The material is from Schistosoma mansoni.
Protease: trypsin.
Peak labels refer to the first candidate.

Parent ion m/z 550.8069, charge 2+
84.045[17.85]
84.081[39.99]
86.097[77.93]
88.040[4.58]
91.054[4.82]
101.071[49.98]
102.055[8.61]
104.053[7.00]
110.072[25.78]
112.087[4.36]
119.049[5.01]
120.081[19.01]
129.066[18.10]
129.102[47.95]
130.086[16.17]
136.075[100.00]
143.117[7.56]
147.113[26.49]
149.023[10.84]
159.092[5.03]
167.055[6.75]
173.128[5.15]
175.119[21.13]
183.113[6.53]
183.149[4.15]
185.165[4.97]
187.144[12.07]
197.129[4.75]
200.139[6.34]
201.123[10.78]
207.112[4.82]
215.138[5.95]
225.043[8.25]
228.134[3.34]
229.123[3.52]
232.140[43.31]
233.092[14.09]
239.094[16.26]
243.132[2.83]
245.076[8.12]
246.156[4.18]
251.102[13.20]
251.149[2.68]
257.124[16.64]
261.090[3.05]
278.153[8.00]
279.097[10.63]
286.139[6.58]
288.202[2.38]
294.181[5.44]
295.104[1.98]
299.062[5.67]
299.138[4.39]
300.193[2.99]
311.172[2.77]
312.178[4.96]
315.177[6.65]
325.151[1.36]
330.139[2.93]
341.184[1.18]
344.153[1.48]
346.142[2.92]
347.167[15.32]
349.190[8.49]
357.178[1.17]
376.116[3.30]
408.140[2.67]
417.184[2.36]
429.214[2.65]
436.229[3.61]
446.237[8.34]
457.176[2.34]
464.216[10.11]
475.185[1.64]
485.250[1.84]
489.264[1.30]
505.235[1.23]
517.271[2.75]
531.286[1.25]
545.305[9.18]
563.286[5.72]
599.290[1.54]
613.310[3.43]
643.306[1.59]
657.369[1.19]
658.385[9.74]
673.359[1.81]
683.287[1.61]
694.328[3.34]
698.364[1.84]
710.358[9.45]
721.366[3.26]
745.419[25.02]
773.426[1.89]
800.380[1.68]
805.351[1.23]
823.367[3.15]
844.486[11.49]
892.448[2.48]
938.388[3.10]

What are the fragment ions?
175.119 is y(1) | 232.140 is y(2) | 347.167 is y(3) | 446.237 is y(4) | 545.305 is y(5) | 658.385 is y(6) | 745.419 is y(7) | 844.486 is y(8) | 129.066 is b(2) | 257.124 is b(3) | 330.139 is y(3)-NH3 | 429.214 is y(4)-NH3 | 101.071 is a(2) | 300.193 is internal VSL | 84.045 is immonium Q-NH3 | 86.097 is immonium L/I | 112.087 is immonium R-NH3

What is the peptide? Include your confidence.
GAQVSLVVN[+0.9840]GR - high

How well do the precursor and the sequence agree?
theoretical_mz=550.8066; error=+0.6 ppm.